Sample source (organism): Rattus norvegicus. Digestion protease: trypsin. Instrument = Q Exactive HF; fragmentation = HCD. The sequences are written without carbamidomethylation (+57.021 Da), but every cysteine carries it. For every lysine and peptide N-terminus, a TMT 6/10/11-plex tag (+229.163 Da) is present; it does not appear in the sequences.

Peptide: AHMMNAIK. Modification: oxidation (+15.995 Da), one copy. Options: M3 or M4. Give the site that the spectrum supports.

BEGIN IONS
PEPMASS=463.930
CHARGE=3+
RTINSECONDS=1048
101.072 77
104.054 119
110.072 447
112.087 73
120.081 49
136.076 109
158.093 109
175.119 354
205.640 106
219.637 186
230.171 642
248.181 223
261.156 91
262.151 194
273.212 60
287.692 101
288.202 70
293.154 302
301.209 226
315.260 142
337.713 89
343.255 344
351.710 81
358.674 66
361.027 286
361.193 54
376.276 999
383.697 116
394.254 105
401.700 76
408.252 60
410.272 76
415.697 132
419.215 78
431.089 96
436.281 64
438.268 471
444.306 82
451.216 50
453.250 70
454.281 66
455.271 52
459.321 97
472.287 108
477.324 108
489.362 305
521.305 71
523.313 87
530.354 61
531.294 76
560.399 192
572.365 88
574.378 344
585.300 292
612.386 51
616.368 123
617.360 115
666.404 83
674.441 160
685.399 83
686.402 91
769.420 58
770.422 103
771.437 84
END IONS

What is seen for b3++ at 293.154 and b3 at 585.300 fits M3 and does not fit M4. It is on M3, making the peptide AHM(+15.99)MNAIK.

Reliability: 99%
Peak labels: {"y1": 376.276, "whole tag": 230.171, "b2": 438.268, "Imm-H": 110.072, "y2": 489.362, "b3++": 293.154, "b3": 585.300, "b1": 301.209, "y3": 560.399, "b2++": 219.637, "y4": 674.441, "b5++": 415.697, "Imm-M": 104.054, "a2": 410.272, "b3-CH4SO": 521.305, "b4++": 358.674, "a1": 273.212, "b6++": 451.216}